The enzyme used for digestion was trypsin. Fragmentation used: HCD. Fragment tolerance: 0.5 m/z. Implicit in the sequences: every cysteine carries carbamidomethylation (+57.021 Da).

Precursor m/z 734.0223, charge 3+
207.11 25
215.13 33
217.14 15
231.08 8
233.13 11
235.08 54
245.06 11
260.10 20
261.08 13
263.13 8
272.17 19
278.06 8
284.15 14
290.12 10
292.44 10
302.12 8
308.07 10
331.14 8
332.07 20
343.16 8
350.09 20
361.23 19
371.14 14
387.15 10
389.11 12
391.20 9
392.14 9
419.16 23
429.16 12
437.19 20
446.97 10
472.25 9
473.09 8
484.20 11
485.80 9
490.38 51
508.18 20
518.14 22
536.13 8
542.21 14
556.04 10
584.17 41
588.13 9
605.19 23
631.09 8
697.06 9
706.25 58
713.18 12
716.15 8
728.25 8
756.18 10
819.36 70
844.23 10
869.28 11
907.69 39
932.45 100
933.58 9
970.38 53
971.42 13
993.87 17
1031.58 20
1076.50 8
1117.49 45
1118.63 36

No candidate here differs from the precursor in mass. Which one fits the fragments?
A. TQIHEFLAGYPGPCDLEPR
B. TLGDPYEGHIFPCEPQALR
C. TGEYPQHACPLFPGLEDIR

Select B (TLGDPYEGHIFPCEPQALR). How many b and y ions does each candidate match? 8 for A, 14 for B and 0 for C.

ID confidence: 99%
Peaks accounted for:
mz,ion
215.13,b2
272.17,b3
387.15,b4
437.19,y7++
484.20,b5
485.80,b9++ or y8++
542.21,b10++
584.17,y5
728.25,parent-H2O+++
907.69,y15++
970.38,y8 or b9
993.87,y17++
1117.49,y9
1118.63,y9 M+1